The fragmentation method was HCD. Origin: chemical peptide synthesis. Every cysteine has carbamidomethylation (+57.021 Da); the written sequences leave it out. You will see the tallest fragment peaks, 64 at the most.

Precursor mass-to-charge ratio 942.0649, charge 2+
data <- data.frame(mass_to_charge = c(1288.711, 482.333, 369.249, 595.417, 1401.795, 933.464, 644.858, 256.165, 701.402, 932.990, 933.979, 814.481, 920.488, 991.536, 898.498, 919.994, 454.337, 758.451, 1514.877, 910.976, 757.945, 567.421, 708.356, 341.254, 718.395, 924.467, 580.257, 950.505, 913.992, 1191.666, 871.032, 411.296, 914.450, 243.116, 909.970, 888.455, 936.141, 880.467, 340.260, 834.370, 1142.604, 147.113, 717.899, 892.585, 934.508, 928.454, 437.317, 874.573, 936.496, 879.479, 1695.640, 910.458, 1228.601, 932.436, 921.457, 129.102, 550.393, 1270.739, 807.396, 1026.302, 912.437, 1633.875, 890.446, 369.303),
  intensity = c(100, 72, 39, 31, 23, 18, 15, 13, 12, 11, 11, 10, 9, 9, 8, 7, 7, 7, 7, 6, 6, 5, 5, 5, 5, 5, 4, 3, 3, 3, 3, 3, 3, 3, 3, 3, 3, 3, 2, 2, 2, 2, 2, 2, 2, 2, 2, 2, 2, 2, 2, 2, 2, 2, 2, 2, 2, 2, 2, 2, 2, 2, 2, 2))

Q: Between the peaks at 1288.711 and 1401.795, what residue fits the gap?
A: Between the peaks lies a gap of 113.084, matching leucine or isoleucine (L/I), for which the residue mass is 113.084.

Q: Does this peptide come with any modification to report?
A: No modifications to list.

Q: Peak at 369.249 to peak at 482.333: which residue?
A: A gap of 113.084 fits leucine or isoleucine (L/I), residue mass 113.084.

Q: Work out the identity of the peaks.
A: 147.113 = y_1+ +K; 580.257 = y_4+ +CCL; 708.356 = y_5+ +K; 991.536 = y_8+ +GLI; 1191.666 = y_10+ +SL; 1288.711 = y_11+ +P; 644.858 = y_11++; 1401.795 = y_12+ +I; 701.402 = y_12++; 1514.877 = y_13+ +I; 757.945 = y_13++; 814.481 = y_14++ +L; 871.032 = y_15++ +I; 256.165 = b_3+ +AAI; 369.249 = b_4+ +L; 482.333 = b_5+ +I; 595.417 = b_6+ +I; 892.585 = b_9+ +PSL; 129.102 = y_1-H2O+; 874.573 = b_9-H2O+; 341.254 = a_4+; 454.337 = a_5+; 567.421 = a_6+; 340.260 = int. ILI; 411.296 = int. AILI; 758.451 = y_13++ M+1

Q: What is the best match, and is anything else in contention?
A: AAILIIPSLGLIKCCLK
Posterior probability: 99%

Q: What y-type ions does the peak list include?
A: y1, y4, y5, y8, y10, y11, y12, y13, y14 and y15.

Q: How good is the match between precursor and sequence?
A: Computed m/z 942.0647, giving +0.2 ppm error.